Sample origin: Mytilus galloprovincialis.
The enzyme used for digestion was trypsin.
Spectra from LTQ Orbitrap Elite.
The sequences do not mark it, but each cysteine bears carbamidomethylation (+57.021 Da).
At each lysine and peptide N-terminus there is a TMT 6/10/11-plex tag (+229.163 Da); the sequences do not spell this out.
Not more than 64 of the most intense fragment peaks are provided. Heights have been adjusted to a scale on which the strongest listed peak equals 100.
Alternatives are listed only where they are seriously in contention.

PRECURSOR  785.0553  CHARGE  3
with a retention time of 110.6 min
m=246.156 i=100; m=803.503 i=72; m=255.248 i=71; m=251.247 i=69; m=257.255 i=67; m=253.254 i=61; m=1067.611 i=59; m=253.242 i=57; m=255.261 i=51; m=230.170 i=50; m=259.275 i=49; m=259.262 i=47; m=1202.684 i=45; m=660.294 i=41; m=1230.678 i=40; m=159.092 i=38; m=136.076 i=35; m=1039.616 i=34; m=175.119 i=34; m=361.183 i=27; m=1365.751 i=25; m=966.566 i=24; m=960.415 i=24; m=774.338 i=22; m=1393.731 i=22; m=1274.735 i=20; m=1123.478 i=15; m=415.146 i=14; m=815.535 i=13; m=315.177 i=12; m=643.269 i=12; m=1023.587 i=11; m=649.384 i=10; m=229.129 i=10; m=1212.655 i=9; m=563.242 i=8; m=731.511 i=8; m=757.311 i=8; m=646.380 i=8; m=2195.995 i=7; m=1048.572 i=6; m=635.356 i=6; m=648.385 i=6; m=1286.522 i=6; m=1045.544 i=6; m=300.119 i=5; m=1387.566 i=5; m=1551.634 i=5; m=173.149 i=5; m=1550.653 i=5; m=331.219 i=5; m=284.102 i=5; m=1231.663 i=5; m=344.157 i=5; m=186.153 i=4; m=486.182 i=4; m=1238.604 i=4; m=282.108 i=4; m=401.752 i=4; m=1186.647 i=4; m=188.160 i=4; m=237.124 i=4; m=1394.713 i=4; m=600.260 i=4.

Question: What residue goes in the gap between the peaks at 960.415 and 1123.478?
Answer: Peak-to-peak difference 163.063; matches tyrosine (Y), residue mass 163.063.

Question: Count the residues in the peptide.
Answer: Residue count: 15.

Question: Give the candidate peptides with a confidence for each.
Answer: TKDYTYYWNPSDDAR (very high, 99%)

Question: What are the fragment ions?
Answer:
246.16,y2+
803.50,b3+
1067.61,b5+
230.17,whole tag
1202.68,a6+
660.29,y6+
1230.68,b6+
159.09,immonium W
136.08,immonium Y
1039.62,a5+
175.12,y1+
361.18,y3+
1365.75,a7+
966.57,b4+
960.42,y8+
774.34,y7+
1393.73,b7+
1123.48,y9+
415.15,internal PSDD
643.27,y6-NH3+
229.13,y2-NH3+
1212.66,b6-H2O+
563.24,y5+
757.31,y7-NH3+
300.12,internal PSD
1550.65,y12+
331.22,b1+
344.16,y3-NH3+
486.18,internal PSDDA
282.11,internal PSD-H2O